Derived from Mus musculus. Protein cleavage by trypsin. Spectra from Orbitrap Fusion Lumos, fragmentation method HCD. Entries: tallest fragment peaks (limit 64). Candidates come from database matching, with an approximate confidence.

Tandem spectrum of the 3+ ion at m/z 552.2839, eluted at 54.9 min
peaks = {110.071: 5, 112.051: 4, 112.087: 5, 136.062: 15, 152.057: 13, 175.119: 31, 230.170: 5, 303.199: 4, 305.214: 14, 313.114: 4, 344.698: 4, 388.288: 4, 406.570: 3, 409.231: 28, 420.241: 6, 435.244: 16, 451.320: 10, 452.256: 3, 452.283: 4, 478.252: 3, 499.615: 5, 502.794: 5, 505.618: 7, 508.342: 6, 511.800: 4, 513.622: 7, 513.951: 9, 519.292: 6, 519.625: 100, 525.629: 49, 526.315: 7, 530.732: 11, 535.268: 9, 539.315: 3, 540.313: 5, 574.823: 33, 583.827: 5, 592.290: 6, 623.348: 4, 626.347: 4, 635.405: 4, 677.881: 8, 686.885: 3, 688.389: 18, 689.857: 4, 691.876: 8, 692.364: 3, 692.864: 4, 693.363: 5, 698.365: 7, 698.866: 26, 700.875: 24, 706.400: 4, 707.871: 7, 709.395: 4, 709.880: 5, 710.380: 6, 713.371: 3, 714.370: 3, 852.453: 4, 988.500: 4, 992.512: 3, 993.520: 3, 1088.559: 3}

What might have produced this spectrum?
[TMTpro]-FSSSRPLS[Phospho]PHR
Est. probability: 99%
Close rivals: nothing close

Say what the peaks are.
175.119  y1
409.231  y3
452.283  b1
539.315  b2
626.347  b3
435.244  b5++
540.313  b7++
478.252  y4-H3PO4
688.389  y6-H3PO4
344.698  y6-H3PO4++
852.453  b5-NH3
574.823  b8-H3PO4++
623.348  b9-H3PO4++
691.876  b10-H3PO4++
519.625  precursor-H3PO4+++
110.071  imm H
112.087  imm R-NH3
305.214  tag ion

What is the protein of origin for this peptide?
Vinexin (Sorbs3, Q9R1Z8), residues 395 to 405.